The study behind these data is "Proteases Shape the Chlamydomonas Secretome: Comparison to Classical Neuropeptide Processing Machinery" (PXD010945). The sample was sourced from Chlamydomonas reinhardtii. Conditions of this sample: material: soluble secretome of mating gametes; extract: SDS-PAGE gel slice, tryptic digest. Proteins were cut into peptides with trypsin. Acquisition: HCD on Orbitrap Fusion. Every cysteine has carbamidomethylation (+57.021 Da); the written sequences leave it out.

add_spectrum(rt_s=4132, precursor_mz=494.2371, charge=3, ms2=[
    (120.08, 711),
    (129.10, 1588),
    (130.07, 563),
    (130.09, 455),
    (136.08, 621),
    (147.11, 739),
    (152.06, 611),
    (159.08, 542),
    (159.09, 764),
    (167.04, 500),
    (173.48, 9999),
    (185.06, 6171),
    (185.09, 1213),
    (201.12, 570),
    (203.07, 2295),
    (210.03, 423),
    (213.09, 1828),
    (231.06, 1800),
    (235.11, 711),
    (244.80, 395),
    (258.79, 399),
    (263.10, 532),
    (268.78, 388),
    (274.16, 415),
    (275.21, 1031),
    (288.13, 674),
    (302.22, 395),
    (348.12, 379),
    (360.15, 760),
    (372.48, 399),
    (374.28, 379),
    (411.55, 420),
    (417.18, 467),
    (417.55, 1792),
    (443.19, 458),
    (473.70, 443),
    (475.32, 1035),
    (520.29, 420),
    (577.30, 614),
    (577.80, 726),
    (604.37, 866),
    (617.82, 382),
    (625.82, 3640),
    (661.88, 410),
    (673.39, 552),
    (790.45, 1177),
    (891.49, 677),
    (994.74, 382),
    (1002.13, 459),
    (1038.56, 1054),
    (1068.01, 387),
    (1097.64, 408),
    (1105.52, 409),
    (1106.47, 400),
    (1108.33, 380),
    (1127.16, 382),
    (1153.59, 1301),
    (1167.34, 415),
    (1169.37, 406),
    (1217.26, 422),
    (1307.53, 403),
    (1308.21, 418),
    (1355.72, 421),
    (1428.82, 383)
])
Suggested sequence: DDPDFTWETVKK
Certainty: confident, 99%
Close rivals: none close
PTMs: none
Theoretical neutral mass: 1479.6882 Da
Precursor error: +0.9 ppm
Matched intensity: 39%
Bonds covered: 10 of 11
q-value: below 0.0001
Precursor neutral mass: 1479.689 Da
Residues whose order the peaks leave open: none
Peak labels:
120.08  imm(F)
129.10  y_1-18
130.09  y_1-17
147.11  y_1
159.09  imm(W)
203.07  a_2
231.06  b_2
275.21  y_2
360.15  internal PDF
374.28  y_3
417.18  internal TWE
417.55  y_10^3+
475.32  y_4
577.30  y_9^2+
577.80  y_9^2+ 13C
604.37  y_5
625.82  y_10^2+
790.45  y_6
891.49  y_7
1038.56  y_8
1153.59  y_9